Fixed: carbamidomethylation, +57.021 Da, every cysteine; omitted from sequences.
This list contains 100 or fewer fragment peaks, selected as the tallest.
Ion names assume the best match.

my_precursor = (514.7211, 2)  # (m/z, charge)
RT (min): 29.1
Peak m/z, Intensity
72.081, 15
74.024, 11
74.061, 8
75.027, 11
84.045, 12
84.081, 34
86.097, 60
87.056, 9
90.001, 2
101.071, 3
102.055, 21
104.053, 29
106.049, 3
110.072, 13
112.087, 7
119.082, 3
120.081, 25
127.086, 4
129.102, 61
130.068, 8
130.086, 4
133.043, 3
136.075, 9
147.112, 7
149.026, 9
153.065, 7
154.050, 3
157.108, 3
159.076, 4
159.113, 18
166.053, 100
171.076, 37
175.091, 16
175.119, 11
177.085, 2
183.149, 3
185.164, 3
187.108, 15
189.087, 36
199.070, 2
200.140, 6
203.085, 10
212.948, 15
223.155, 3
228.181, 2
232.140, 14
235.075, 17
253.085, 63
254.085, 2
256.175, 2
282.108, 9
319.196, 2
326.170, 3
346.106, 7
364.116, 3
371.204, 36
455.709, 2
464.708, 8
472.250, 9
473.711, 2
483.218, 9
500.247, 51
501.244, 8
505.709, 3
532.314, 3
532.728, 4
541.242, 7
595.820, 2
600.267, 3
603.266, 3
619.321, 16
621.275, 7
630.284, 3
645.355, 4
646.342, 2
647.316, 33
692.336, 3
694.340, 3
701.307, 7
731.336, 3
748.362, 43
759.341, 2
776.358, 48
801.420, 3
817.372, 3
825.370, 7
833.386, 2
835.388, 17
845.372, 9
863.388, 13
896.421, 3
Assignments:
166.053  y1
253.085  y2
500.247  b4
776.358  b6
748.362  a6
189.087  y2-64
371.204  b3
647.316  b5
104.053  M immonium
120.081  F immonium
102.055  E immonium
235.075  y2-18
619.321  a5
72.081  V immonium
863.388  b7
84.045  E-18 immonium
472.250  a4
483.218  b4-17
845.372  b7-18
112.087  R-17 immonium
364.116  y3-18
630.284  b5-17
256.175  b2
228.181  a2
Interpretation: RVDEFESM(ox)
Confidence: almost certain
Also possible: n/a
PTMs: oxidation on M8 | Precursor mass error: -0.4 ppm | Matched intensity: 52% | Cleavages seen: 6 of 7 | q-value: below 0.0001 | From protein: FERM domain-containing protein (DPMN_055454, A0A9D4CQT9) | Taxon: Dreissena polymorpha | Measured neutral mass: 1027.428 Da | Residues the ladder does not order: R1-V2

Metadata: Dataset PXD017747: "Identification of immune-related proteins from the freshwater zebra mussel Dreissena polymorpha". The origin of the sample is Dreissena polymorpha. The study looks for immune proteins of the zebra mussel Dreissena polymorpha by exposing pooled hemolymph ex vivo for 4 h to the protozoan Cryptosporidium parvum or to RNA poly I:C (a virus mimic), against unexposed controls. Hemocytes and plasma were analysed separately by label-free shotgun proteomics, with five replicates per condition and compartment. Peptides were produced with trypsin as the protease. Analysis was carried out on Q Exactive HF.